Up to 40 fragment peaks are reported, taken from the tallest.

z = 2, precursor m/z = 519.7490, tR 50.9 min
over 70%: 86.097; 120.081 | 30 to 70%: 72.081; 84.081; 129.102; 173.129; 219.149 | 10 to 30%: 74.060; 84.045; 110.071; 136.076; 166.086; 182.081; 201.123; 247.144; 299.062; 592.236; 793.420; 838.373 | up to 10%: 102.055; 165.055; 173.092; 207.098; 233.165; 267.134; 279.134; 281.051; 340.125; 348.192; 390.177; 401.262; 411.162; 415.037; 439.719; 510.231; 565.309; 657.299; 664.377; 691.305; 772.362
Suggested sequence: ISFHSAETF (confident)
Formula: C48H67N11O15
Calculated monoisotopic mass: 1037.4818 Da
Cleavages seen: 4 of 8
Source protein: Sister chromatid cohesion protein PDS5 homolog B (PDS5B, Q9NTI5)
Organism: Homo sapiens
Measured neutral mass: 1037.483 Da
Fragment assignments:
120.081	imm F
86.097	imm L/I
173.129	a2
166.086	y1
201.123	b2
110.071	imm H
74.060	imm T
84.045	imm E-H2O
838.373	y7
267.134	y2
691.305	y6
348.192	b3
102.055	imm E
772.362	b7

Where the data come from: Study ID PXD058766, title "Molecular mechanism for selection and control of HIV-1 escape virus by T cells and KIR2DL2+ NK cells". The study covers Homo sapiens and Human immunodeficiency virus 1. Sample details: strain: CD4.221-C*12:02; material: B lymphoblastoid cells; treatment: HIV-1 NL4-3 PolV472A infection; genotype: virus Pol V472A mutant; time: 3 days post infection; extract: HLA class I peptides (W6/32 immunoprecipitation); fraction: even fraction pool. Prep note: protease digestion skipped. Instrument = Q Exactive HF.